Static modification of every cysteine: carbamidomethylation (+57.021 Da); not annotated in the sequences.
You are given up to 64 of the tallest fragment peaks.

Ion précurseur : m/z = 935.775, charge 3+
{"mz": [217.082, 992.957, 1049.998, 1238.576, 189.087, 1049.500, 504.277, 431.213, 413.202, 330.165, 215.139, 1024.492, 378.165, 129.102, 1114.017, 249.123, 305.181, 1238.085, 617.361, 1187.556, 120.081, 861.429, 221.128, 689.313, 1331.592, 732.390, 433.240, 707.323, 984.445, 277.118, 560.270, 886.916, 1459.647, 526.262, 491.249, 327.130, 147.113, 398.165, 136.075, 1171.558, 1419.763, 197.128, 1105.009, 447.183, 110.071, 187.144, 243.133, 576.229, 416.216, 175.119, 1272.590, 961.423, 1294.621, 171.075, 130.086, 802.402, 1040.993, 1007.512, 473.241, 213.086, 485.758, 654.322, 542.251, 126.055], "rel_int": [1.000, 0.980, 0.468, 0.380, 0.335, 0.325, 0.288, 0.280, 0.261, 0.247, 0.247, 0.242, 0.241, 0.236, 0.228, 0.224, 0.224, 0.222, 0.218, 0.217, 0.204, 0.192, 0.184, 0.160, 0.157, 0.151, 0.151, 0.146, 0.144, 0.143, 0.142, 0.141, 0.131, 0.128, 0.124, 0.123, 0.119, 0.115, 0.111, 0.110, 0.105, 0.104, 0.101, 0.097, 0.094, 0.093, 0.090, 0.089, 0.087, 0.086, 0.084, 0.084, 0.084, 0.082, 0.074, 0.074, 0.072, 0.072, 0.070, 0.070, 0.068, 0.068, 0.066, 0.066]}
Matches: {"SEITFELPDNAKQCFYEDIAQGTK picked at isotope +1": "90%"}
PTMs: only the fixed ones | Elemental formula: C123H186N30O43S | Protein match: Transmembrane emp24 domain-containing protein 7 (TMED7, Q9Y3B3) | Position in protein: 35-58 | Observed mass: 2804.303 Da (M+1 peak) | Order taken from the database: S1-E2, P8-D9, N10-K12, G22-T23
Peaks accounted for: imm F (120.081), y1-H2O (129.102), y1-NH3 (130.086), imm Y (136.075), y1 (147.113), internal IT-CO (187.144), a2 (189.087), internal IT-H2O (197.128), internal PD (213.086), internal IT (215.139), b2 (217.082), internal TF-CO (221.128), internal EI (243.133), internal TF (249.123), internal FE (277.118), y3 (305.181), internal PDN (327.130), b3 (330.165), internal TFE (378.165), internal PDNA (398.165), b4-H2O (413.202), y4-NH3 (416.216), b4 (431.213), y4 (433.240), internal EITF (491.249), y5 (504.277), internal PDNAK (526.262), b5-H2O (560.270), y6 (617.361), internal PDNAKQ (654.322), b6-H2O (689.313), b6 (707.323), y7 (732.390), b7-H2O (802.402), y8 (861.429), y15(2+) (886.916), y17-NH3(2+) (984.445), y17(2+) (992.957), y9 (1024.492), y18-NH3(2+) (1040.993), y18(2+) (1049.500), y18(2+) iso1 (1049.998), y19-H2O(2+) (1105.009), y19(2+) (1114.017), y10 (1171.558), y20(2+) (1187.556), y21(2+) (1238.085), y22(2+) (1294.621), y11 (1331.592), y12 (1459.647)

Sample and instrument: Organism of origin: Homo sapiens. Recorded for this sample: material: cell line; strain: OVCA433. Peptide fragmentation: HCD.